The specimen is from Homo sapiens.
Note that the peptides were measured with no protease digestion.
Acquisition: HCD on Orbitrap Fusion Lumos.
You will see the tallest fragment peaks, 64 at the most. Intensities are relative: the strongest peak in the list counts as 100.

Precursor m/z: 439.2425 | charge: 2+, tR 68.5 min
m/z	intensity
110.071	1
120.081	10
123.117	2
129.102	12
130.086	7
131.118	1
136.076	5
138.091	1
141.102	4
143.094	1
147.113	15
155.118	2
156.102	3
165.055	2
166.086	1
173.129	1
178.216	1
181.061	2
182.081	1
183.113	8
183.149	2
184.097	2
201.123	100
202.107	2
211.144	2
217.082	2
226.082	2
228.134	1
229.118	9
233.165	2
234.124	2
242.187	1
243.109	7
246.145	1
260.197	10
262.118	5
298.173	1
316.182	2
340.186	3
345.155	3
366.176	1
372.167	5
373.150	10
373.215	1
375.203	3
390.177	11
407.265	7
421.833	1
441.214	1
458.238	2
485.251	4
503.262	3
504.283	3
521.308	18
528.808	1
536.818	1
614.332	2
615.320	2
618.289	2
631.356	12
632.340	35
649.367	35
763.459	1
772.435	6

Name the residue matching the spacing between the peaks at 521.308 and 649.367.
Subtraction gives 128.059, which matches the residue mass of glutamine (Q) (128.059).

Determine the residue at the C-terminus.
K = lysine.

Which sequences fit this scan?
DLQNFLK
Estimated probability: 0.90

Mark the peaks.
- 120.081: imm F
- 129.102: y1-H2O
- 130.086: y1-NH3
- 147.113: y1
- 201.123: a2
- 229.118: b2
- 234.124: internal-NF-CO
- 242.187: y2-H2O
- 243.109: internal-QN
- 260.197: y2
- 262.118: internal-NF
- 373.215: y6-NH3 2+
- 375.203: internal-NFL
- 390.177: internal-QNF
- 407.265: y3
- 503.262: internal-LQNF
- 504.283: y4-NH3
- 521.308: y4
- 618.289: b5
- 632.340: y5-NH3
- 649.367: y5